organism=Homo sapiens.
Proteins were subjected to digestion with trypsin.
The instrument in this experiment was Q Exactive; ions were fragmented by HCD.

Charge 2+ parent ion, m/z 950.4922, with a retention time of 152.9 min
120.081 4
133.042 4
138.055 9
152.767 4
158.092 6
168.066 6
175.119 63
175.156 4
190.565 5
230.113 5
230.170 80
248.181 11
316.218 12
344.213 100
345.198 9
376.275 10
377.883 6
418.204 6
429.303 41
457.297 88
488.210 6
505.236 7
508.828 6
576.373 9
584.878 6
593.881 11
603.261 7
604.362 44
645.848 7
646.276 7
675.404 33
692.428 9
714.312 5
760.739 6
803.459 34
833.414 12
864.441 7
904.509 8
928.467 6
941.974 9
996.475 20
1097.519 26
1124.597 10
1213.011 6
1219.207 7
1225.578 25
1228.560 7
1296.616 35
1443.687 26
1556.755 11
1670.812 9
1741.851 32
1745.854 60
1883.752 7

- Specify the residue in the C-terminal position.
  The residue is arginine (R).

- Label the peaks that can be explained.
  175.12 -> y1 +R | 418.20 -> y3 +QD | 505.24 -> y4 +S | 833.41 -> y8 | 996.48 -> y9 +Y | 1097.52 -> y10 +T | 1225.58 -> y11 +Q | 1296.62 -> y12 +A | 1443.69 -> y13 +F | 1556.76 -> y14 +L | 344.21 -> b1 +(+229.16)-N | 457.30 -> b2 +L | 604.36 -> b3 +F | 675.40 -> b4 +A | 803.46 -> b5 +Q | 904.51 -> b6 +T | 1124.60 -> b8 +YG | 158.09 -> y1-NH3 | 488.21 -> y4-NH3 | 646.28 -> y6-NH3 | 316.22 -> a1 | 429.30 -> a2 | 576.37 -> a3 | 941.97 -> p-NH3^2+ | 230.11 -> int. QT | 120.08 -> imm(F) | 230.17 -> intact tag

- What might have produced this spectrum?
  (+229.16)-NLFAQTYGLTGSQDR
Posterior probability: 0.99